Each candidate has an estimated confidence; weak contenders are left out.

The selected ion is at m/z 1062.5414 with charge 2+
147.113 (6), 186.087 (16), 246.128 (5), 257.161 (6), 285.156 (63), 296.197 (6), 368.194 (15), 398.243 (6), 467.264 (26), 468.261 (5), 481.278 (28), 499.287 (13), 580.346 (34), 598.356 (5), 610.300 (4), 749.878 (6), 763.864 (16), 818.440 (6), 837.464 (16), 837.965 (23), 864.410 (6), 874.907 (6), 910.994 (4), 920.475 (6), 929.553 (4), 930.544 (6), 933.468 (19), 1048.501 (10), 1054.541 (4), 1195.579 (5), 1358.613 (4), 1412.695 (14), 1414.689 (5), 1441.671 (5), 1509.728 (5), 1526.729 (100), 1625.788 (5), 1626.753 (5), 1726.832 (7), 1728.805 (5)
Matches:
  NAVITVPAYFN[+0.9840]DSQRQATK, confident
Elemental formula: C93H146N26O31
Monoisotopic mass: 2123.0647 Da
Mass error: +1.7 ppm
Cleavages seen: 11 of 18
Neutral mass: 2123.068 Da
Residues the ladder does not order: N1-A2, P7-A8, S13-T18
Assignments:
- 1526.729: y13
- 285.156: b3
- 580.346: b6-H2O
- 481.278: b5-H2O
- 933.468: y8
- 186.087: b2
- 763.864: y13 2+
- 499.287: b5
- 1048.501: y9
- 1726.832: y15
- 920.475: y16 2+
- 147.113: y1
- 398.243: b4
- 818.440: y7
- 257.161: a3
- 598.356: b6
- 1625.788: y14
- 1195.579: y10
- 1358.613: y11

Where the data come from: This sample is of Homo sapiens origin. Sample conditions: method: Q Exactive, LC-MS/MS. Dissociation method: HCD.